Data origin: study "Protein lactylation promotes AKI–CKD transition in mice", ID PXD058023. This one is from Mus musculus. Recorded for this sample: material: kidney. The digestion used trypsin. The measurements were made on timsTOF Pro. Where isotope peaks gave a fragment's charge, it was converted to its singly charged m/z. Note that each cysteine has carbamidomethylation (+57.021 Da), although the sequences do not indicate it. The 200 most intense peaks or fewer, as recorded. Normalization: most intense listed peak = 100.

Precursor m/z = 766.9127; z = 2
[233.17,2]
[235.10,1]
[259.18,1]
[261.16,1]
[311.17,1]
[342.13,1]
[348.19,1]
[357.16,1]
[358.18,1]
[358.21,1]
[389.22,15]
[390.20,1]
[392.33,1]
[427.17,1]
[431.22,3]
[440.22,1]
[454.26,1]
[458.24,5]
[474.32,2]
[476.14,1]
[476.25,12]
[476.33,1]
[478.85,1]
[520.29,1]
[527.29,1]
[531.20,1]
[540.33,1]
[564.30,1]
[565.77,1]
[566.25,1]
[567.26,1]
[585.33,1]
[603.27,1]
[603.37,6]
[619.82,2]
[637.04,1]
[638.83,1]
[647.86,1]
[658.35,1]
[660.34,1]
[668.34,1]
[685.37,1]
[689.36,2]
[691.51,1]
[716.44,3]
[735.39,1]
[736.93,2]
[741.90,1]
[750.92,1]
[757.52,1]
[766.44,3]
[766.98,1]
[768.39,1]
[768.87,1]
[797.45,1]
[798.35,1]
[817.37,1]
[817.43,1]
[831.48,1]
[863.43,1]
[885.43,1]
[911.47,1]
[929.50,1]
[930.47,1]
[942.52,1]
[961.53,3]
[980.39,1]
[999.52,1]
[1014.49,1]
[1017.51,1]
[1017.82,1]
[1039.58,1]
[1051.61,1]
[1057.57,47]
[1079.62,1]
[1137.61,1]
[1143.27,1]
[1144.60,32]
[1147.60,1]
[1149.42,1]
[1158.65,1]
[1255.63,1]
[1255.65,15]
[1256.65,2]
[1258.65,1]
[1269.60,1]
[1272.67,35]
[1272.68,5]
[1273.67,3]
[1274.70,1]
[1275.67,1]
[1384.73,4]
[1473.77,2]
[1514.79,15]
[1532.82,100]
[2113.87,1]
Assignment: FIQSPEDLEK(+86.04)LK
Match probability: 0.55
Alternatives: FIQSPEDLEKLK(+86.04) [0.30]
The site of the modification is ambiguous.
Labelled peaks (first sequence):
233.17  a(2)
261.16  b(2)
342.13  internal PED
389.22  b(3)
458.24  b(4)-H2O
474.32  y(3)
476.25  b(4)
520.29  y(8)-H2O++
564.30  y(9)-NH3++
603.37  y(4)
716.44  y(5)
817.37  b(7)
831.48  y(6)
930.47  b(8)
942.52  y(7)-H2O
1039.58  y(8)-H2O
1057.57  y(8)
1144.60  y(9)
1255.63  b(10)-H2O
1255.65  y(10)-NH3
1256.65  y(10)-NH3 isotope
1272.67  y(10)
1273.67  y(10) isotope
1532.82  precursor